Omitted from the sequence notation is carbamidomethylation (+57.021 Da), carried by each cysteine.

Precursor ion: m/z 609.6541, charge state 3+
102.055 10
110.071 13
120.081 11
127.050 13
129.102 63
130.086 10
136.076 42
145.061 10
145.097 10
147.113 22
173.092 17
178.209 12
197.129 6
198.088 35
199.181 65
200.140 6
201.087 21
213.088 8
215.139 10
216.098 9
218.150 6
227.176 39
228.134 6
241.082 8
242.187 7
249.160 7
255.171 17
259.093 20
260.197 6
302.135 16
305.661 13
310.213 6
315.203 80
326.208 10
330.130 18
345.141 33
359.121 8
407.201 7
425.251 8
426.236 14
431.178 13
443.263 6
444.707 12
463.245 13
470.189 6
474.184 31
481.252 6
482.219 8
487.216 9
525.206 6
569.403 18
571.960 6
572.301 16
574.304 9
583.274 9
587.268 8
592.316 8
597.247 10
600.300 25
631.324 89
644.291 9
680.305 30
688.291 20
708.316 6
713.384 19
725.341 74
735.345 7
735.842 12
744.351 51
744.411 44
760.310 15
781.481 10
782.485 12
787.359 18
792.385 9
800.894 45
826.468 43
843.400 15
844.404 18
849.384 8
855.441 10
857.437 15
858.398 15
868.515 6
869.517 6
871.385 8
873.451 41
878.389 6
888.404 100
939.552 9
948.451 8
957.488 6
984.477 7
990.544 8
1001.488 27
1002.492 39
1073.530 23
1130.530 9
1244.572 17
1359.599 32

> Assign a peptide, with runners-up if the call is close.
* ILIKDNELYDFCRK, probability 0.99

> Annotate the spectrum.
* 147.113 = y1
* 463.245 = y3
* 305.661 = y4++
* 725.341 = y5
* 888.404 = y6
* 444.707 = y6++
* 1001.488 = y7
* 1130.530 = y8
* 1244.572 = y9
* 1359.599 = y10
* 680.305 = y10++
* 744.351 = y11++
* 800.894 = y12++
* 857.437 = y13++
* 571.960 = y13+++
* 227.176 = b2
* 826.468 = b7
* 939.552 = b8
* 129.102 = y1-H2O
* 130.086 = y1-NH3
* 708.316 = y5-NH3
* 871.385 = y6-NH3
* 735.345 = y11-H2O++
* 735.842 = y11-NH3++
* 792.385 = y12-NH3++
* 199.181 = a2
* 359.121 = internal DNE
* 487.216 = internal KDNE
* 102.055 = immonium E
* 120.081 = immonium F
* 136.076 = immonium Y